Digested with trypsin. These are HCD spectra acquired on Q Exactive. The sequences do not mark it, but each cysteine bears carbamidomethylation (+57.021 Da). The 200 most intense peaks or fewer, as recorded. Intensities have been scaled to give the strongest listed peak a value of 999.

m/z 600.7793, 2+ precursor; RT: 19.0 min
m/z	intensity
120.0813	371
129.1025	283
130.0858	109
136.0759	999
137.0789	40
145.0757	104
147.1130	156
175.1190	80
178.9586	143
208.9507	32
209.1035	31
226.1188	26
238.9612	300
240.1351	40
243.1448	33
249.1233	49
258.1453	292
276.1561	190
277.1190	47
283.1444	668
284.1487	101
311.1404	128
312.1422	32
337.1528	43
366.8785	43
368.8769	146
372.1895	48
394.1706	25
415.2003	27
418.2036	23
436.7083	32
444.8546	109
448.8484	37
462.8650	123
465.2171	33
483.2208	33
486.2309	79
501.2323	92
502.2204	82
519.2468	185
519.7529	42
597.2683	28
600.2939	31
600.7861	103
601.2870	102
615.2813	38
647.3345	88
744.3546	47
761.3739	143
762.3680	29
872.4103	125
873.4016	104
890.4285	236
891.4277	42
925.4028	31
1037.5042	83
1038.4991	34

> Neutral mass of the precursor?
The expression (m/z − 1.00728) × 2 evaluates to 1199.544 Da.

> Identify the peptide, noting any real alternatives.
YFENKQDEK
Confidence: almost certain, 99%
Next best: none

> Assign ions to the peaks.
| m/z | ion |
|---|---|
| 120.0813 | F immonium |
| 129.1025 | y1-H2O |
| 130.0858 | y1-NH3 |
| 136.0759 | Y immonium |
| 137.0789 | Y immonium M+1 |
| 147.1130 | y1 |
| 243.1448 | int. NK |
| 249.1233 | int. FE-CO |
| 258.1453 | y2-H2O |
| 276.1561 | y2 |
| 277.1190 | int. FE |
| 283.1444 | a2 |
| 284.1487 | a2 M+1 |
| 311.1404 | b2 |
| 312.1422 | b2 M+1 |
| 372.1895 | y6-H2O 2+ |
| 436.7083 | y7-H2O 2+ |
| 486.2309 | int. NKQD |
| 501.2323 | y4-H2O |
| 502.2204 | y4-NH3 |
| 519.2468 | y4 |
| 600.7861 | precursor 2+ |
| 601.2870 | precursor 2+ M+1 |
| 647.3345 | y5 |
| 744.3546 | y6-NH3 |
| 761.3739 | y6 |
| 872.4103 | y7-H2O |
| 873.4016 | y7-NH3 |
| 890.4285 | y7 |
| 891.4277 | y7 M+1 |
| 925.4028 | b7 |
| 1037.5042 | y8 |
| 1038.4991 | y8 M+1 |

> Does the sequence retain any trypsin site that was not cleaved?
1, C-terminal to K5.

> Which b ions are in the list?
b2 and b7.

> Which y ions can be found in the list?
y1, y2, y4, y5, y6, y7 and y8.

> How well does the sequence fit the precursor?
The error is -1.5 ppm relative to the theoretical m/z of 600.7802.